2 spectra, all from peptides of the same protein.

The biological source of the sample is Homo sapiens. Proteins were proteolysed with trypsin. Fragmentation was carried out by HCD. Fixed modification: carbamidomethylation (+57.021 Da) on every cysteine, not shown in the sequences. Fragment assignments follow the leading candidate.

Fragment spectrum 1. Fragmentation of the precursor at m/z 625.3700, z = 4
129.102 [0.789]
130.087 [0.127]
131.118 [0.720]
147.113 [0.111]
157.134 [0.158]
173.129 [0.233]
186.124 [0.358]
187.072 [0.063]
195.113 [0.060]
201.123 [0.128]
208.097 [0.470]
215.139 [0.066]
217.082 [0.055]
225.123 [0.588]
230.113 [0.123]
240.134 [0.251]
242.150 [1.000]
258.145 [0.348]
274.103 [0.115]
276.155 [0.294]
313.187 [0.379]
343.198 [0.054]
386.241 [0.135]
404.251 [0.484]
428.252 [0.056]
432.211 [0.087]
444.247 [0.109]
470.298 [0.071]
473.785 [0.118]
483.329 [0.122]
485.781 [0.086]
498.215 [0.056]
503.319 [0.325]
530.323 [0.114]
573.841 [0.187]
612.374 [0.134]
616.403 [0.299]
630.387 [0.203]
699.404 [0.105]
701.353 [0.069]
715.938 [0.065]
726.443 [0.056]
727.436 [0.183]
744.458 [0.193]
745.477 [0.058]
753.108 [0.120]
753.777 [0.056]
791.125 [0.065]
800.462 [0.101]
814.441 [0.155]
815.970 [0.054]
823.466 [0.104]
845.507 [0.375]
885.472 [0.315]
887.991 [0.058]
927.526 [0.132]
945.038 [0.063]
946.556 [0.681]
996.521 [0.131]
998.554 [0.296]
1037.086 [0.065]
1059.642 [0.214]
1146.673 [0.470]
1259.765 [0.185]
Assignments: {"147.113": "y1 +K", "276.155": "y2 +E", "404.251": "y3 +K", "503.319": "y4 +V", "616.403": "y5 +L", "744.458": "y6 +Q", "845.507": "y7 +T", "946.556": "y8 +T", "473.785": "y8²⁺", "1059.642": "y9 +L", "530.323": "y9²⁺", "1146.673": "y10 +S", "573.841": "y10²⁺", "1259.765": "y11 +L", "630.387": "y11²⁺", "823.466": "y15²⁺", "887.991": "y16²⁺ +E", "1037.086": "y19²⁺ +GKI", "753.108": "y21³⁺ +AL", "242.150": "b2 +LQ", "313.187": "b3 +A", "129.102": "y1-H2O", "130.087": "y1-NH3", "258.145": "y2-H2O", "386.241": "y3-H2O", "726.443": "y6-H2O", "727.436": "y6-NH3", "225.123": "b2-NH3", "173.129": "internal-LS-CO", "186.124": "internal-GK", "187.072": "internal-EG", "201.123": "internal-LS", "215.139": "internal-LT", "217.082": "internal-ES", "230.113": "internal-TQ", "274.103": "internal-SEG", "343.198": "internal-TQL", "428.252": "internal-GKIE", "444.247": "internal-LTTQ", "470.298": "internal-LVKE"}
Putative IDs:
1. LQALGKIESEGLLSLTTQLVKEK, probability 99%

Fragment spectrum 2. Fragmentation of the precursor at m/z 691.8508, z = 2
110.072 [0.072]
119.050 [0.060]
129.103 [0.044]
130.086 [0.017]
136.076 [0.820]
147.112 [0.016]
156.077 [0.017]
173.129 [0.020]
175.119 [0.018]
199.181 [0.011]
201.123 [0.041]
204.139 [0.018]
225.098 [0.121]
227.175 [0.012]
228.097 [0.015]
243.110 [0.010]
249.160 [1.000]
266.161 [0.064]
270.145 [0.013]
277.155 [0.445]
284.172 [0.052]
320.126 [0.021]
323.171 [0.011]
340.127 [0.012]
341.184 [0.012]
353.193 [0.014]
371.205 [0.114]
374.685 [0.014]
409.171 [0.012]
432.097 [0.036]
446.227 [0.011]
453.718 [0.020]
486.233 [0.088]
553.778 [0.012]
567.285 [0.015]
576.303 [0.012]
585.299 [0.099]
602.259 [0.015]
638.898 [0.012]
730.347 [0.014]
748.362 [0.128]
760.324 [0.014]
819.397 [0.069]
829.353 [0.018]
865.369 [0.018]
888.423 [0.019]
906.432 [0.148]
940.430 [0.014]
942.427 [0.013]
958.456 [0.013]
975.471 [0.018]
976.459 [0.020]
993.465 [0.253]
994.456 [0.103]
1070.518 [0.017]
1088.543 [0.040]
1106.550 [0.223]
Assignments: {"147.112": "y1 +K", "284.172": "y2 +H", "371.205": "y3 +S", "486.233": "y4 +D", "585.299": "y5 +V", "748.362": "y6 +Y", "374.685": "y6²⁺", "819.397": "y7 +A", "906.432": "y8 +S", "453.718": "y8²⁺", "993.465": "y9 +S", "1106.550": "y10 +L", "553.778": "y10²⁺", "277.155": "b2 +YL", "129.103": "y1-H2O", "130.086": "y1-NH3", "266.161": "y2-H2O", "353.193": "y3-H2O", "567.285": "y5-H2O", "730.347": "y6-H2O", "888.423": "y8-H2O", "1088.543": "y10-H2O", "249.160": "a2", "173.129": "internal-LS-CO", "199.181": "internal-LL-CO", "201.123": "internal-LS", "225.098": "internal-SH", "227.175": "internal-LL", "340.127": "internal-DSH", "409.171": "internal-SSAY", "110.072": "imm H", "136.076": "imm Y"}
Putative IDs:
1. YLLSSAYVDSHK, probability 99%

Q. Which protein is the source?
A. Small ribosomal subunit protein mS27 (MRPS27, Q92552).

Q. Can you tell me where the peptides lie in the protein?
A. YLLSSAYVDSHK (28-39), LQALGKIESEGLLSLTTQLVKEK (341-363).

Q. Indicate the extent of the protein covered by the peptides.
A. Covered: 35 of 414 residues = 8%.